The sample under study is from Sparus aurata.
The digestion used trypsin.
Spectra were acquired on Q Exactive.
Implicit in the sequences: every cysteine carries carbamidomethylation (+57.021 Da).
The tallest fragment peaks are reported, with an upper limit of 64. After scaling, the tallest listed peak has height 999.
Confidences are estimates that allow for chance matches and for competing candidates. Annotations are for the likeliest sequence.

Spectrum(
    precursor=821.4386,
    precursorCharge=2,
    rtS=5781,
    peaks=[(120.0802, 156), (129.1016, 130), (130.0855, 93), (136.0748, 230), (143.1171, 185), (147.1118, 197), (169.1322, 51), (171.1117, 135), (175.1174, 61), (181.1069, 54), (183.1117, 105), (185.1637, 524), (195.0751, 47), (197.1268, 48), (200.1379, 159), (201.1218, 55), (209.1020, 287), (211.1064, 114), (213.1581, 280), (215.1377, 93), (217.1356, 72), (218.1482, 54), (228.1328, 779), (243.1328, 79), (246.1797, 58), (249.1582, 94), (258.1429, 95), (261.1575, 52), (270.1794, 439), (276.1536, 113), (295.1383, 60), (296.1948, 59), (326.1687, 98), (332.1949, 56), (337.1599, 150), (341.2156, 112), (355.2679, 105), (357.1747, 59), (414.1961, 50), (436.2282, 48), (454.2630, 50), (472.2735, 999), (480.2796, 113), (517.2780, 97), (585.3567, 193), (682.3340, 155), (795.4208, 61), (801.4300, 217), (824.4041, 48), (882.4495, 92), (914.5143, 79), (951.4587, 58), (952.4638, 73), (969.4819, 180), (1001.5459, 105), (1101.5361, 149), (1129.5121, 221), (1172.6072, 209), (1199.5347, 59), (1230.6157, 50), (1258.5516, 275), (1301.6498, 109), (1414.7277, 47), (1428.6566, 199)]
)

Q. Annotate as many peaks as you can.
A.
| m/z | ion |
|---|---|
| 147.1118 | y1 |
| 276.1536 | y2 |
| 472.2735 | y4 |
| 585.3567 | y5 |
| 801.4300 | y7 |
| 914.5143 | y8 |
| 1001.5459 | y9 |
| 1172.6072 | y11 |
| 1301.6498 | y12 |
| 1414.7277 | y13 |
| 228.1328 | b2 |
| 341.2156 | b3 |
| 129.1016 | y1-18 |
| 130.0855 | y1-17 |
| 258.1429 | y2-18 |
| 454.2630 | y4-18 |
| 211.1064 | b2-17 |
| 824.4041 | b8-17 |
| 200.1379 | a2 |
| 326.1687 | internal-DIP |
| 357.1747 | internal-NLE |
| 414.1961 | internal-NLEG |

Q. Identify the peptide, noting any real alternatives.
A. INLEGNSITDIPVEK
Reliability: high, 99%
Likely also present: VIGIECSSISDYAVK (2+), giving b2 213.1581, y2 246.1797, b3 270.1794, y4 480.2796, y6 682.3340, y7 795.4208, y8 882.4495, y9 969.4819, y10 1129.5121, y11 1258.5516, y13 1428.6566